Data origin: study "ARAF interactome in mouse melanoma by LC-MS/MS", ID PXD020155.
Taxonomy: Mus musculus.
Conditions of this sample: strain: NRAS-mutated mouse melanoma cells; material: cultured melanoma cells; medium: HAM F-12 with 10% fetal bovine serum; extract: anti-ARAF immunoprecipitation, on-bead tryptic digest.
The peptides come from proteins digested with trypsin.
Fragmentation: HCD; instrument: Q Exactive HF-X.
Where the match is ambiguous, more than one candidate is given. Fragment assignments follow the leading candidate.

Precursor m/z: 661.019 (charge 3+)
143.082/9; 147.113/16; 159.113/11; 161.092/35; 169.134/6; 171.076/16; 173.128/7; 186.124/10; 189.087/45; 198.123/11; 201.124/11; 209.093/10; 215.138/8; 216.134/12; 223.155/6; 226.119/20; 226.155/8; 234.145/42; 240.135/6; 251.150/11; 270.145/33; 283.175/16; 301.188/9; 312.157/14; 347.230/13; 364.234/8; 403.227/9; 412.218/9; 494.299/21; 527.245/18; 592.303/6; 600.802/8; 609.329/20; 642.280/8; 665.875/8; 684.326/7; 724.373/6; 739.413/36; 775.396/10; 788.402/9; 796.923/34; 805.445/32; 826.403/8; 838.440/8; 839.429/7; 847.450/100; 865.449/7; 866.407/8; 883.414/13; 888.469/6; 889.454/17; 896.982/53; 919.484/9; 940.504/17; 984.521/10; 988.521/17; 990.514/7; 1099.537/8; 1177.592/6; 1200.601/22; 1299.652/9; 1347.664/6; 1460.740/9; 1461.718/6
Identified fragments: 147.113 y1 +K, 234.145 y2 +S, 347.230 y3 +L, 494.299 y4 +F, 609.329 y5 +D, 805.445 y7 +PV, 403.227 y7²⁺, 919.484 y8 +N, 990.514 y9 +A, 665.875 y12²⁺ +LRA, 739.413 y13²⁺ +F, 796.923 y14²⁺ +D, 847.450 y15²⁺ +T, 896.982 y16²⁺ +V, 940.504 y17²⁺ +S, 189.087 b2 +TS, 216.134 y2-H2O, 592.303 y5-NH3, 838.440 y15-H2O²⁺, 888.469 y16-NH3²⁺, 171.076 b2-H2O, 270.145 b3-H2O, 865.449 b16-H2O²⁺, 161.092 a2, 143.082 int. AA, 173.128 int. VT-CO, 201.124 int. VT, 312.157 int. PVD
Match: TSVTDFLRAANPVDFLSK
Conf.: high, 99%
Modifications: none | Chemical formula: C89H141N23O28 | Calculated mass: 1980.0316 Da | Matched intensity: 63% | Cleavages seen: 14 of 17 | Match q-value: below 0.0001 | Protein: pre-rRNA 2'-O-ribose RNA methyltransferase FTSJ3 (Ftsj3, Q9DBE9) | Location: 252-269 | Observed mass: 1980.035 Da | Order not fixed by the main ion series: L7-A9, P12-V13